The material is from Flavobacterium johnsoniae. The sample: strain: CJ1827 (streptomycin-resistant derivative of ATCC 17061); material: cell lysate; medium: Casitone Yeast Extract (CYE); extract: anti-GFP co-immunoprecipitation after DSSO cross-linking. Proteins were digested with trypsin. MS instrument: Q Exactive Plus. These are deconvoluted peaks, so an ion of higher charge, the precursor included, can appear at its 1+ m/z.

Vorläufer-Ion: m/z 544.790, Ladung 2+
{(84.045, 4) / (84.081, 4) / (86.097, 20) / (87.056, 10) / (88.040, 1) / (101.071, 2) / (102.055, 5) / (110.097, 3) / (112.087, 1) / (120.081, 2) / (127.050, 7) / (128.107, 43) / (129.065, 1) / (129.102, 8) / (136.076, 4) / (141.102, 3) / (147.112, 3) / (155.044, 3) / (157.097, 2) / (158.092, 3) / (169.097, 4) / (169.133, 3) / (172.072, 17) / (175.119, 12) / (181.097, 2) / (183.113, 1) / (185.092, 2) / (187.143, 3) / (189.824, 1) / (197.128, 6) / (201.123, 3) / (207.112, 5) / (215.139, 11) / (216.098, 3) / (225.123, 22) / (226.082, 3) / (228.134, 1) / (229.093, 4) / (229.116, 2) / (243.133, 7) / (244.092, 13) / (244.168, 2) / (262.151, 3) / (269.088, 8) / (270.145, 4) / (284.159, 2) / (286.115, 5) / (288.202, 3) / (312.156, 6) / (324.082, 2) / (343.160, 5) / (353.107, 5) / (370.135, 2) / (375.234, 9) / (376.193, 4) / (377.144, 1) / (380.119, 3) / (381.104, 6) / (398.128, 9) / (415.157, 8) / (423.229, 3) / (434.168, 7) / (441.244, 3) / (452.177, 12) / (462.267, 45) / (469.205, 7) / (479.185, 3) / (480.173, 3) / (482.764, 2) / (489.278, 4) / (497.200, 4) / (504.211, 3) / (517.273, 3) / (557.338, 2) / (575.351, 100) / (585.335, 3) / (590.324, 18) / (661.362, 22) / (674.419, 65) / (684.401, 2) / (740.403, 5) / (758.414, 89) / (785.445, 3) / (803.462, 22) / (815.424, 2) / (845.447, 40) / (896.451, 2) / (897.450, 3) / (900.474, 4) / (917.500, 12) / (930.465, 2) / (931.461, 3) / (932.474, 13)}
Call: GNNEVLSSLR
Probability correct: 0.99
Chemical formula: C44H77N15O17
Calculated mass: 1087.5622 Da
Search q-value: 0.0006
Protein match: Thiol-disulfide isomerase or thioredoxin (SAMN05444388_104202, A0A1M5MKR5)
Residues: 41-50
Neutral mass: 1087.565 Da
Order taken from the database: G1-N2
Ion assignments: y1 = 175.119; y2 = 288.202; y3 = 375.234; y4 = 462.267; y5 = 575.351; y6 = 674.419; y7 = 803.462; y8 = 917.500; b2 = 172.072; b3 = 286.115; b4 = 415.157; y1-NH3 = 158.092; y5-H2O = 557.338; y7-H2O = 785.445; y8-NH3 = 900.474; b2-NH3 = 155.044; b3-NH3 = 269.088; b4-NH3 = 398.128; b5-NH3 = 497.200; b9-H2O = 896.451; int LS-H2O = 183.113; int LS = 201.123; int NE-CO = 216.098; int NE-H2O = 226.082; int NN = 229.093; int EV = 229.116; int NE = 244.092; int NEV = 343.160; immonium E-H2O = 84.045; immonium L/I = 86.097; immonium N = 87.056; immonium E = 102.055; immonium R-NH3 = 112.087; b9-H2O M+1 = 897.450